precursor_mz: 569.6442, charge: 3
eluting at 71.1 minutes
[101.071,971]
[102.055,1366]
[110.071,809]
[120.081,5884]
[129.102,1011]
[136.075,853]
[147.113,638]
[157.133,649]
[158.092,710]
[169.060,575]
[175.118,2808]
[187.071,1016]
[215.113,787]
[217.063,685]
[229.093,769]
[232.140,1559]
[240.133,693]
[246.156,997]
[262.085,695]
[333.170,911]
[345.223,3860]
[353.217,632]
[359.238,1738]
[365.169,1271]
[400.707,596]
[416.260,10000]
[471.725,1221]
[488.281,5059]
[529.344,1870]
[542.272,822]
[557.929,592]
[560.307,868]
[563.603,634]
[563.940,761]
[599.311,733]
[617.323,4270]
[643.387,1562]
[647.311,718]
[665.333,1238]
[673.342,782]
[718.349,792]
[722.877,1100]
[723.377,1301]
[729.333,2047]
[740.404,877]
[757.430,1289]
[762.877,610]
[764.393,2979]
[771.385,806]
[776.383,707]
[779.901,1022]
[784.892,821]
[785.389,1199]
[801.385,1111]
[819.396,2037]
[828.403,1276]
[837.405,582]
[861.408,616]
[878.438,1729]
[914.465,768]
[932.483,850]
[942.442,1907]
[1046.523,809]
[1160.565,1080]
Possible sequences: {"EGVIQ[Deamidated]HATINNLAIGR": 0.95}
Modified residues: deamidation on Q5 | Formula: C73H123N23O24 | Mass error: -0.2 ppm | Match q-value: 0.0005 | Neutral mass: 1705.911 Da
Matched peaks: {"y1": 175.118, "y2": 232.140, "y3": 345.223, "y4": 416.260, "y5": 529.344, "y6": 643.387, "y7": 757.430, "b2": 187.071, "b8": 837.405, "y1-NH3": 158.092, "y2-NH3": 215.113, "y7-NH3": 740.404, "b2-H2O": 169.060, "b6-H2O": 647.311, "b7-H2O": 718.349, "b8-H2O": 819.396, "b9-H2O": 932.483, "b10-H2O": 1046.523, "b11-H2O": 1160.565, "b13-NH3^2": 673.342, "a1": 102.055, "int(NN)": 229.093, "H immonium": 110.071}

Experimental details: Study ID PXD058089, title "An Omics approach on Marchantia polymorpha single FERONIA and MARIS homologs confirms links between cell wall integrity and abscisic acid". Sample: Marchantia polymorpha. Conditions of this sample: run type: fraction series; material: thallus with rhizoids; pooled conditions: Tak-1, Tak-2, Mpfer-1, Mpmri-1; extract: strong cation exchange fractionation; fraction: SCX fraction 8. Protease for the digest: trypsin. MS/MS on Q Exactive Plus, fragmentation by HCD.